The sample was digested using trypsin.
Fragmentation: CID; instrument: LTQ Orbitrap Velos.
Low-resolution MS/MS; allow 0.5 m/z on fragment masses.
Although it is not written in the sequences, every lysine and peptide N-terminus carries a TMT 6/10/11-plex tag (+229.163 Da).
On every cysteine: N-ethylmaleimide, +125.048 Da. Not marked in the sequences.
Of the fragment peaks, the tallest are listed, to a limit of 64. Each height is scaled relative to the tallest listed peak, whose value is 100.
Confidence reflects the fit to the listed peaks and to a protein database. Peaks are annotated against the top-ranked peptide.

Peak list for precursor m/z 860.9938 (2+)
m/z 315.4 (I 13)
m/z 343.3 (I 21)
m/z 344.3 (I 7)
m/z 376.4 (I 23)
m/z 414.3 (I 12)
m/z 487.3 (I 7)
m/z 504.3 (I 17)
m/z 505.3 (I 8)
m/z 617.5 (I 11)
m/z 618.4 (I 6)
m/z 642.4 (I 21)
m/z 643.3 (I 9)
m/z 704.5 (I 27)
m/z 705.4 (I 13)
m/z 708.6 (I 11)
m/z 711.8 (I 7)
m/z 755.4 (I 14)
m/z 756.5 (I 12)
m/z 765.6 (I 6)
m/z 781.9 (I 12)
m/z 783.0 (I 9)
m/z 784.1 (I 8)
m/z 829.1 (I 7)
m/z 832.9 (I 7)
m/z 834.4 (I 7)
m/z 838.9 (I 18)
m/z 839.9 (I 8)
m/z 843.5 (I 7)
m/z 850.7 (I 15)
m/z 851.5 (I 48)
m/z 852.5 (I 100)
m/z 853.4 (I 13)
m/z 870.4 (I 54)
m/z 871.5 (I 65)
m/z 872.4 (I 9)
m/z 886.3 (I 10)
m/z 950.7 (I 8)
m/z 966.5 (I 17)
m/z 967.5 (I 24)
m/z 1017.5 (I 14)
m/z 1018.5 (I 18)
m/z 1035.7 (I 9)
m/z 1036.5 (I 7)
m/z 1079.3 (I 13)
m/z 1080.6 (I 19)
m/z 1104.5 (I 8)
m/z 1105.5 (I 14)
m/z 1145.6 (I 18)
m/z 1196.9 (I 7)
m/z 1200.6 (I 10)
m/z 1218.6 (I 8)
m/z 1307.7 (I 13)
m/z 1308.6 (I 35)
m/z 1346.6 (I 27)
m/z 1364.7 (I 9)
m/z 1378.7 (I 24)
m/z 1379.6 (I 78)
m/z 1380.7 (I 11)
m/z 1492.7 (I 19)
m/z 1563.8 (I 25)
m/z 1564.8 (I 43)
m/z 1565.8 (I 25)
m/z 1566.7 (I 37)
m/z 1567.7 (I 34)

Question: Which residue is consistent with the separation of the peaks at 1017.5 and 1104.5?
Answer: The observed gap, 87.0, agrees with the residue mass of serine (S), 87.0.

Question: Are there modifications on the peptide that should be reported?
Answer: None.

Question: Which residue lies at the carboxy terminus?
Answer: Lysine, i.e. K.

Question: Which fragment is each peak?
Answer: 376.4: y1, 504.3: y2, 617.5: y3, 704.5: y4, 851.5: y5, 966.5: y6, 1307.7: y8, 1378.7: y9, 343.3: b1, 414.3: b2, 642.4: b3, 755.4: b4, 870.4: b5, 1017.5: b6, 1104.5: b7, 487.3: y2-NH3, 834.4: y5-NH3, 315.4: a1, 643.3: b3 13C, 705.4: y4 13C

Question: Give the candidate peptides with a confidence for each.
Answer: IACLDFSLQK, probability 0.99

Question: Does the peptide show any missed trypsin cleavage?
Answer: Zero missed sites.

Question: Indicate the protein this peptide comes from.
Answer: T-complex protein 1 subunit alpha (Tcp1, P11983), residues 234 to 243.

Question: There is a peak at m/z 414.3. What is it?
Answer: m/z 414.3 represents b2, namely the first 2 residues (IA), charge 1+.

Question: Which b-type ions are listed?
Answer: b1, b2, b3, b4, b5, b6 and b7.